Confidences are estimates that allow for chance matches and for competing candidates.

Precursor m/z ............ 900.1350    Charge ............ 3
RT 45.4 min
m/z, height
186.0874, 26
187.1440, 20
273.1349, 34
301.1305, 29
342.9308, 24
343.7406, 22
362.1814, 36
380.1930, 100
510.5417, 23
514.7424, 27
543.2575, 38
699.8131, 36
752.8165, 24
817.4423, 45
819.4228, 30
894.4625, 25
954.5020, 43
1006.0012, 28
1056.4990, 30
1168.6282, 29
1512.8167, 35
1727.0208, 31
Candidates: {"EIHYISTETITLETLHEILSNNK": "high, 90%"}
Modified residues: none; Chemical formula: C119H192N30O41; Theoretical neutral mass: 2697.3861 Da; Cleavages seen: 7 of 22; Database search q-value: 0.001; Protein match: Histidine ammonia-lyase (Fjoh_2576, A5FGR0); Protein positions: 22-44; Species: Flavobacterium johnsoniae
Fragment matches: 380.19 = b(3); 817.44 = y(7); 954.50 = y(8); 543.26 = b(4); 362.18 = b(3)-H2O; 273.13 = int(HY-CO); 819.42 = y(21)^3; 1056.50 = b(9)-H2O; 301.13 = int(HY); 1168.63 = y(10); 1006.00 = b(17)^2; 894.46 = prec-NH3^3

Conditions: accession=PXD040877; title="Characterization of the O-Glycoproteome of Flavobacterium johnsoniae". The material is from Flavobacterium johnsoniae UW101. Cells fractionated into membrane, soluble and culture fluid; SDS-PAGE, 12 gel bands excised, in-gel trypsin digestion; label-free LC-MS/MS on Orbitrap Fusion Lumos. The sample: strain: UW101; extract: SDS-PAGE gel bands, trypsin digest. Cleavage enzyme: trypsin. Mass spectrometer: Orbitrap Fusion Lumos.